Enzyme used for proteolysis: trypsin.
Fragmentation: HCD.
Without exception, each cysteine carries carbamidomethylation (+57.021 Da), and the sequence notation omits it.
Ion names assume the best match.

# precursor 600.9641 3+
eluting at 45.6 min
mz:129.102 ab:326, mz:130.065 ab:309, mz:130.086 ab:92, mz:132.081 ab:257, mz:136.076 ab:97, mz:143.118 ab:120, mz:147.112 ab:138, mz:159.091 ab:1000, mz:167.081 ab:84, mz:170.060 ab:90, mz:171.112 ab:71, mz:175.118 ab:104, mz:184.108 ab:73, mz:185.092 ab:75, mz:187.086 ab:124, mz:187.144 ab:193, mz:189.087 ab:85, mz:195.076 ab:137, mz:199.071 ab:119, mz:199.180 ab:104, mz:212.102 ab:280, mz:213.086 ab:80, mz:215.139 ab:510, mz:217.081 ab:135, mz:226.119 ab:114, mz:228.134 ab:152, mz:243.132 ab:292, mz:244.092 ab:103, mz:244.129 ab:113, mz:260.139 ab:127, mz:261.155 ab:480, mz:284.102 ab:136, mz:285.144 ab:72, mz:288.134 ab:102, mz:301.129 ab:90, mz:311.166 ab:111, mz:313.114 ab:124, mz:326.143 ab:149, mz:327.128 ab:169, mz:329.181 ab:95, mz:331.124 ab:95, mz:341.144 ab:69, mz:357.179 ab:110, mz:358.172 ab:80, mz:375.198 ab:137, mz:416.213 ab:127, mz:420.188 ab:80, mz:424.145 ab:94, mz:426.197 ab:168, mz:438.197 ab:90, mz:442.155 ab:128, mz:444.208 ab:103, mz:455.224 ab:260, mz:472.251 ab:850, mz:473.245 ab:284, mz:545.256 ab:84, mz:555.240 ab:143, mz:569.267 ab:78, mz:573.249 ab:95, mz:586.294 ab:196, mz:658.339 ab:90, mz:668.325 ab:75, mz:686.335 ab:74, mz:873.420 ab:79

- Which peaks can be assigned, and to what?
  147.112 y1 +K | 261.155 y2 +N | 375.198 y3 +N | 472.251 y4 +P | 586.294 y5 +N | 873.420 y7 +TW | 243.132 b2 +IE | 573.249 b6 | 686.335 b7 +L | 129.102 y1-H2O | 130.086 y1-NH3 | 244.129 y2-NH3 | 358.172 y3-NH3 | 455.224 y4-NH3 | 569.267 y5-NH3 | 555.240 b6-H2O | 668.325 b7-H2O | 215.139 a2 | 545.256 a6 | 658.339 a7 | 143.118 internal-GL-CO | 171.112 internal-GL | 184.108 internal-NP-CO | 189.087 internal-ES-CO | 199.071 internal-ES-H2O | 212.102 internal-NP | 217.081 internal-ES | 228.134 internal-GGL | 244.092 internal-EGG | 260.139 internal-TW-CO | 288.134 internal-TW | 301.129 internal-WN | 326.143 internal-NPN | 331.124 internal-SEGG | 357.179 internal-EGGL | 159.091 W immonium

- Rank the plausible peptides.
  IESEGGLIETWNPNNK
Chance of being right: 0.99
Next best: none

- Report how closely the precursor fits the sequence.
  Expected m/z 600.9636; deviation +0.8 ppm.

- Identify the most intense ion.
  The signal at m/z 159.091 is annotated W immonium: the immonium ion of tryptophan.

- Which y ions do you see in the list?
  y1, y2, y3, y4, y5 and y7.

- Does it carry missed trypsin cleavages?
  None were missed.